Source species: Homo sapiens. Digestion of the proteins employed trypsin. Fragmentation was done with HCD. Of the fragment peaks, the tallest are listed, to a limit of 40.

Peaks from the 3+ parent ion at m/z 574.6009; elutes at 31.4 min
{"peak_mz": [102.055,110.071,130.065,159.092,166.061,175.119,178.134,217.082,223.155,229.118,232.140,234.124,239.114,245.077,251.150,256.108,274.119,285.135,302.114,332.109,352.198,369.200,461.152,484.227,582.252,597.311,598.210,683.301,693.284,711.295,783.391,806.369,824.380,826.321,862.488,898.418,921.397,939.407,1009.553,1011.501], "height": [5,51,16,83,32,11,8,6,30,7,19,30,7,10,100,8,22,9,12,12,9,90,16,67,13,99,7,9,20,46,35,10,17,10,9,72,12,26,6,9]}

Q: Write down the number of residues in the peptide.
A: It contains 14 residues.

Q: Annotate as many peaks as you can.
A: 251.150 b2, 597.311 y5, 369.200 y3, 159.092 W immonium, 898.418 y7, 484.227 y4, 110.071 H immonium, 711.295 b6, 783.391 y6, 223.155 a2, 939.407 b8, 274.119 internal-N(deam)W-CO, 693.284 b6-H2O, 232.140 y2, 824.380 b7, 461.152 internal-TDDE, 582.252 b5, 921.397 b8-H2O, 332.109 internal-TDD, 302.114 internal-N(deam)W, 175.119 y1, 245.077 internal-DE, 806.369 b7-H2O, 683.301 a6, 352.198 b3, 1011.501 y8, 229.118 internal-LN(deam), 239.114 internal-HT, 217.082 internal-TD, 102.055 E immonium

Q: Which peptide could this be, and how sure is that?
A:
* LHTDDELN(deam)WLDHGR 99%

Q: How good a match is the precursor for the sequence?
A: The error is +0.2 ppm, given a calculated m/z of 574.6008.

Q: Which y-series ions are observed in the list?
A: y1, y2, y3, y4, y5, y6, y7 and y8.

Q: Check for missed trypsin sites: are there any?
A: Zero missed sites.